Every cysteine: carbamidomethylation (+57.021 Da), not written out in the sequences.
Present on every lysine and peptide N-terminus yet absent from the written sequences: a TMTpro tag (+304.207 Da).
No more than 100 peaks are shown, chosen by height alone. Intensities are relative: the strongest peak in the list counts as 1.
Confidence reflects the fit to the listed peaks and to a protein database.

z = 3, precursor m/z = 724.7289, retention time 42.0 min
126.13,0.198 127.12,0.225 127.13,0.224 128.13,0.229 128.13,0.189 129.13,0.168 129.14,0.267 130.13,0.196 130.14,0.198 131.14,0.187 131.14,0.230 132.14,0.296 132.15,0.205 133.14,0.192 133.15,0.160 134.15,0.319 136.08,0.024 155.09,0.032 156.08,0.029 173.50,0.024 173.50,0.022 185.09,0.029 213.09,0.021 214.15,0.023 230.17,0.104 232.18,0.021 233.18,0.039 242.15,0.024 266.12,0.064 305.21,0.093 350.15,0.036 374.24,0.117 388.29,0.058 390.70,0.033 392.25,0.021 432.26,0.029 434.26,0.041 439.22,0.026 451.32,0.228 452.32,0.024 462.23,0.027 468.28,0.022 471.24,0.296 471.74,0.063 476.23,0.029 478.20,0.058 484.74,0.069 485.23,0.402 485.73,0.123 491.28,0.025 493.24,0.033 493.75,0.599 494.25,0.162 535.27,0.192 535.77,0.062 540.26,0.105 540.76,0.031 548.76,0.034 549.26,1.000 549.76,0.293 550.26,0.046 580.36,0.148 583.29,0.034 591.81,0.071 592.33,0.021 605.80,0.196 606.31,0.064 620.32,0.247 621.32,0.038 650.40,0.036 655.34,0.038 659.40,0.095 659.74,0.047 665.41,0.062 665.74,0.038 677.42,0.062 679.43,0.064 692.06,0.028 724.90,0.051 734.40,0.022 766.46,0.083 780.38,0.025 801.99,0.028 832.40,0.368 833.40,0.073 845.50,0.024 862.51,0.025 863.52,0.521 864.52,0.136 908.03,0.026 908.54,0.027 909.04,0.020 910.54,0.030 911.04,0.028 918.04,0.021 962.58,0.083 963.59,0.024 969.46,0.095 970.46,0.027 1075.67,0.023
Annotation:
y1 +K	451.32
y2 +E	580.36
y3 +V	679.43
y4 +S	766.46
y5 +P	863.52
y5++	432.26
y6 +V	962.58
y7 +I	1075.67
b1 +E	434.26
b2 +G	491.28
b3 +E	620.32
b5 +PD	832.40
b6 +H	969.46
b6++	485.23
b7++ +Q	549.26
b8++ +I	605.80
b9++ +V	655.34
y5-H2O	845.50
b6-H2O++	476.23
b7-H2O++	540.26
a3	592.33
int PS	185.09
int PD	213.09
int QI-CO	214.15
int QI	242.15
int HQ	266.12
int PDH	350.15
int PDHQ	478.20
tag ion	305.21
reporter	126.13
reporter	127.12
reporter	127.13
reporter	128.13
reporter	128.13
reporter	129.13
reporter	129.14
reporter	130.13
reporter	130.14
reporter	131.14
reporter	131.14
reporter	132.14
reporter	132.15
reporter	133.14
reporter	133.15
reporter	134.15
y1 isotope	452.32
b6++ isotope	485.73
b7-H2O++ isotope	540.76
b7++ isotope	549.76
b7++ 2nd isotope	550.26
b8++ isotope	606.31
b3 isotope	621.32
b5 isotope	833.40
y5 isotope	864.52
y6 isotope	963.59
b6 isotope	970.46
Shortlist: {"EGEPDHQIVPSVEK": "confident, 99%"}
Modifications: only the fixed ones | Bonds covered: 12 of 13 | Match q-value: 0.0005 | Taxon: Rattus norvegicus | Residues the ladder does not order: P4-D5

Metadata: The sample was prepared from Rattus norvegicus. Conditions of this sample: material: whole brain. The digesting enzyme was trypsin. Precursors were fragmented using HCD; instrument: Orbitrap Fusion.